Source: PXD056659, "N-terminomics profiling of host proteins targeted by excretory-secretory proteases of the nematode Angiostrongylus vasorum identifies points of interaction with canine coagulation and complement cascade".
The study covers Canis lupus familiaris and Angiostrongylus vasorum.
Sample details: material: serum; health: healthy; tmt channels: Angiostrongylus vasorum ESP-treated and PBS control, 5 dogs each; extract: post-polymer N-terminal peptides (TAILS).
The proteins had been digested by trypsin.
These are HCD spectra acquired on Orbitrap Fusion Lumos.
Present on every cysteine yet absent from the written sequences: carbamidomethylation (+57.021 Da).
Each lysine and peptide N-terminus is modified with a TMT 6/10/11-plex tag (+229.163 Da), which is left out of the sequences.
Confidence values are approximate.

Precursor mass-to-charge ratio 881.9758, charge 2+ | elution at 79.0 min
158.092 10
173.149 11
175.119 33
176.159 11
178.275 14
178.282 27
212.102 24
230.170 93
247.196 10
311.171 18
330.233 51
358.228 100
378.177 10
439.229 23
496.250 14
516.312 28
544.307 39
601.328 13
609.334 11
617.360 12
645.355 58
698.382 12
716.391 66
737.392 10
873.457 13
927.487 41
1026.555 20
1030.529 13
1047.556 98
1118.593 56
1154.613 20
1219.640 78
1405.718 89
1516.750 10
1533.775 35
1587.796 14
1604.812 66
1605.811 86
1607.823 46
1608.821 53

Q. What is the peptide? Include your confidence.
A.
#1 QWTAPNVQLTGYR | very high

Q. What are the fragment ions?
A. 158.092 is y1-NH3+, 175.119 is y1+, 212.102 is internal-PN, 230.170 is whole tag, 311.171 is internal-PNV, 330.233 is a1+, 358.228 is b1+, 378.177 is y3-NH3+, 439.229 is internal-PNVQ, 496.250 is y4+, 516.312 is a2+, 544.307 is b2+, 609.334 is y5+, 617.360 is a3+, 645.355 is b3+, 698.382 is b4-H2O+, 716.391 is b4+, 737.392 is y6+, 873.457 is precursor-NH3++, 927.487 is b6+, 1026.555 is b7+, 1030.529 is y9-NH3+, 1047.556 is y9+, 1118.593 is y10+, 1154.613 is b8+, 1219.640 is y11+, 1405.718 is y12+

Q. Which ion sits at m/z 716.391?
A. The ion at m/z 716.391 is b4+, corresponding to the first 4 residues (QWTA), charge 1+.